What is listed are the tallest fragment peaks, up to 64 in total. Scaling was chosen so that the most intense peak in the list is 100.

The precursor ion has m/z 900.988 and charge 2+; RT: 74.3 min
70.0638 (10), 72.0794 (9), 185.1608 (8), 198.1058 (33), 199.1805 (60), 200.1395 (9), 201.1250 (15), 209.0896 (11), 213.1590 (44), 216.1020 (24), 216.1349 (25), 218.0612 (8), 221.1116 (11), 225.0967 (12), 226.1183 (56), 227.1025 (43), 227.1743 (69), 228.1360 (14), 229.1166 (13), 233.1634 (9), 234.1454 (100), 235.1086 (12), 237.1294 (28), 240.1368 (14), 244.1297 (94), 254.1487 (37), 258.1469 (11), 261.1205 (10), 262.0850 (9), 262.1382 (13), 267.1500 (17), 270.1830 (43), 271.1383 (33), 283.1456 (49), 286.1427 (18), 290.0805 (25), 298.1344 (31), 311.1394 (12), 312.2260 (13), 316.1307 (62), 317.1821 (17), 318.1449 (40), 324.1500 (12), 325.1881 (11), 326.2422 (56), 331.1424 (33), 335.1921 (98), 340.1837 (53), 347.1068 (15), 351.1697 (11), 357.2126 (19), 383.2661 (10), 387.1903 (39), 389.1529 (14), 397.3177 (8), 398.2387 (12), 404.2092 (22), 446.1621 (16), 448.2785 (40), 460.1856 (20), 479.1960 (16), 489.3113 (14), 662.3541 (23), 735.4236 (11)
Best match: ASLDKFFSAVSTVLTSK [more likely than not, 75%]
Peak labels: immonium V at 72.0794, y_2-H2O at 216.1349, y_2 at 234.1454, int(SAV-H2O) at 240.1368, b_3-H2O at 254.1487, int(SAV) at 258.1469, y_3-H2O at 317.1821, y_3 at 335.1921, int(LDK) at 357.2126, b_4 at 387.1903, y_4 at 448.2785, b_6 at 662.3541, y_7 at 735.4236

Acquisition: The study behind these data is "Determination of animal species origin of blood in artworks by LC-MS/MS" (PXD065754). Recorded for this sample: extract: tryptic peptide digest. Digestion: trypsin. The mass spectrometer was timsTOF HT.